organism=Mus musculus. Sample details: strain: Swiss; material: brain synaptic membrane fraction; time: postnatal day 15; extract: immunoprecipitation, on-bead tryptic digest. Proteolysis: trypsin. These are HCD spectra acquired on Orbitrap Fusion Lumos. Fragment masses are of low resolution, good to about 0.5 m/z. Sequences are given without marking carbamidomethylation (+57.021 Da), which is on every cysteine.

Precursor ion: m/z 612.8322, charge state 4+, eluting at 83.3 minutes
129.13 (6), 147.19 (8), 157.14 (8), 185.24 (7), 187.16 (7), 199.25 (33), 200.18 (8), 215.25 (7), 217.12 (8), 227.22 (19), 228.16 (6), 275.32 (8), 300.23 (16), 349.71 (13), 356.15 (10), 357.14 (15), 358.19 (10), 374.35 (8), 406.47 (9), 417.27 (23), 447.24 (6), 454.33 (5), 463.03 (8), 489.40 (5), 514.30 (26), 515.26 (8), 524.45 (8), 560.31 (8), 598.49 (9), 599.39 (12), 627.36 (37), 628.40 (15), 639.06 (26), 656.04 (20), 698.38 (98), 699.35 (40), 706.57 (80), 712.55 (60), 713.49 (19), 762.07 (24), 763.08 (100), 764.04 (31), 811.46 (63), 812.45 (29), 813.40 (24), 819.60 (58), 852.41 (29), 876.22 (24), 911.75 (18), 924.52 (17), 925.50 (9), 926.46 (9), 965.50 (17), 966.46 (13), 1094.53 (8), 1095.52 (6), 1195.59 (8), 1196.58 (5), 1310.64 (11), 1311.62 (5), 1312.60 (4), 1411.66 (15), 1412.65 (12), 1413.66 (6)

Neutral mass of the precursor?
Taking the proton mass 1.00728 off the m/z and then multiplying by 4 gives 2447.300 Da.

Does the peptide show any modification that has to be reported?
Modifications to report: none.

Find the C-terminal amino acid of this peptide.
K = lysine.

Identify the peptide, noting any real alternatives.
RMEPIAIIITDTEISEFDVKK (99%)

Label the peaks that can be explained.
- 763.08: y13++
- 698.38: b6
- 706.57: y12++
- 811.46: b7
- 819.60: y14++
- 699.35: b6 M+1
- 627.36: b5 or b11++
- 852.41: y7
- 812.45: b7 M+1
- 514.30: b4
- 876.22: y15++
- 417.27: b3
- 656.04: y11++
- 911.75: y16++
- 965.50: y8
- 924.52: b8
- 1411.66: y12
- 966.46: y8 M+1
- 349.71: b6++
- 1412.65: y12 M+1
- 599.39: a5
- 1310.64: y11
- 925.50: b8 M+1
- 406.47: b7++
- 598.49: y10++
- 1195.59: y10
- 1094.53: y9
- 515.26: b4 M+1
- 374.35: y3
- 147.19: y1
- 463.03: b8++
- 275.32: y2
- 1095.52: y9 M+1
- 1311.62: y11 M+1
- 489.40: y4
- 1196.58: y10 M+1

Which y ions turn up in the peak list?
y1, y2, y3, y4, y7, y8, y9, y10, y11, y12, y13, y14, y15 and y16.

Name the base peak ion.
The identity of the m/z 763.08 peak is y13++: the last 13 residues (ITDTEISEFDVKK), charge 2+.

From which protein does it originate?
A-kinase anchor protein 5 (Akap5, D3YVF0), residues 652 to 672.

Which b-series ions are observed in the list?
b3, b4, b6, b7 and b8.